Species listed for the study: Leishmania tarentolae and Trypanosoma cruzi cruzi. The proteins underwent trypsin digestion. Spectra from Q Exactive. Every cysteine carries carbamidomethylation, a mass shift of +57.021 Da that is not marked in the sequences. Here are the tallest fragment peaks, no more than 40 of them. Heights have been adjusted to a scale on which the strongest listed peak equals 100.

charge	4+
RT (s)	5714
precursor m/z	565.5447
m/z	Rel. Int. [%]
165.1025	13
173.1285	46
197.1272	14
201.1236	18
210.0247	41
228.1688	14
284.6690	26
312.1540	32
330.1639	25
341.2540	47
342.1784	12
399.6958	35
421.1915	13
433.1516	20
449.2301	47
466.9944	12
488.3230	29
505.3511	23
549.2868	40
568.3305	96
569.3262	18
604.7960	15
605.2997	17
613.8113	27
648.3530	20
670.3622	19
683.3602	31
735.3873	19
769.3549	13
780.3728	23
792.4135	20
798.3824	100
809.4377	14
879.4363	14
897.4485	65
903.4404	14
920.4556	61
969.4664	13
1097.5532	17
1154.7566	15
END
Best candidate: KVLFCSGQIESIVN[+0.9840]DHRQK
Match confidence: very high, 99%
Formula: C97H159N29O31S
Calculated monoisotopic mass: 2258.1478 Da
Error: +0.9 ppm
Matched intensity: 85%
Backbone bonds with an ion: 13 of 18
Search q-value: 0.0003
Fragment annotation:
y6	798.38
y4	568.33
y7	897.45
b8	920.46
b3	341.25
y7^2+	449.23
int(SI-CO)	173.13
y9^2+	549.29
y6^2+	399.70
int(IES-H2O)	312.15
y5	683.36
b4	488.32
y10^2+	613.81
y4^2+	284.67
int(IES)	330.16
y6-H2O	780.37
b7	792.41
b5	648.35
int(CSGQ)	433.15
b6	735.39
y11^2+	670.36
int(SI)	201.12
y10-NH3^2+	605.30
y9	1097.55
y10-H2O^2+	604.80
y7-H2O	879.44
b8-NH3	903.44
b2	228.17
int(LFC)	421.19
y5^2+	342.18